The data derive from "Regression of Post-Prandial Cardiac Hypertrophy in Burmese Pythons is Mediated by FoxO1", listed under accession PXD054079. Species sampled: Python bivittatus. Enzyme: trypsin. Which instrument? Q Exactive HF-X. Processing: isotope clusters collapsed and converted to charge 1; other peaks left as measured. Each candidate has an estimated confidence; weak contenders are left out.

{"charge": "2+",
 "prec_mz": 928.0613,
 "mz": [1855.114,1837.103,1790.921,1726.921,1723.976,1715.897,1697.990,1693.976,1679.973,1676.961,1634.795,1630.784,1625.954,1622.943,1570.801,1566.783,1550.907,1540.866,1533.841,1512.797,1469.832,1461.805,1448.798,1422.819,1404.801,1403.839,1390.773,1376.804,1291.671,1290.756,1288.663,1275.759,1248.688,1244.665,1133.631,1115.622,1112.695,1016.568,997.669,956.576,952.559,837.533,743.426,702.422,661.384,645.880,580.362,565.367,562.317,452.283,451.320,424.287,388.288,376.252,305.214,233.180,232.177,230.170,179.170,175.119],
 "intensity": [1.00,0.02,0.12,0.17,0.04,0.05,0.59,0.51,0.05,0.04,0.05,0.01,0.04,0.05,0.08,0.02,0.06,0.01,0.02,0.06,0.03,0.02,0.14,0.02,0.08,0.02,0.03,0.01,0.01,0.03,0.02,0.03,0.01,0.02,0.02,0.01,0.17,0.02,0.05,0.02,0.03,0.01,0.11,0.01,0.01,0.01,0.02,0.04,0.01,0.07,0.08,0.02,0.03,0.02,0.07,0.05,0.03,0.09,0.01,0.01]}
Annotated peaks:
mz,ion
305.214,whole tag
424.287,a1
451.320,y1
452.283,b1
565.367,b2
580.362,y2
645.880,y5^2+
702.422,y6^2+
743.426,y3
997.669,b3
1112.695,b4
1275.759,b5
1290.756,y5
1376.804,a6
1403.839,y6
1404.801,b6
1855.114,precursor
Peptide: (tmtpro)-FLK(tmtpro)DYEK(tmtpro)
Confidence in the match: 99%
PTMs: a TMTpro tag on the N-terminus, a TMTpro tag on K3 and a TMTpro tag on K7
Calculated mass: 1854.1073 Da
Error: +0.4 ppm
Bond coverage: 6 of 6
Protein match: Sodium/potassium-transporting ATPase subunit beta (ATP1B1, A0A9F3W1V6)
Location: 109-115
Species: Python bivittatus
Stretches of unproven order: none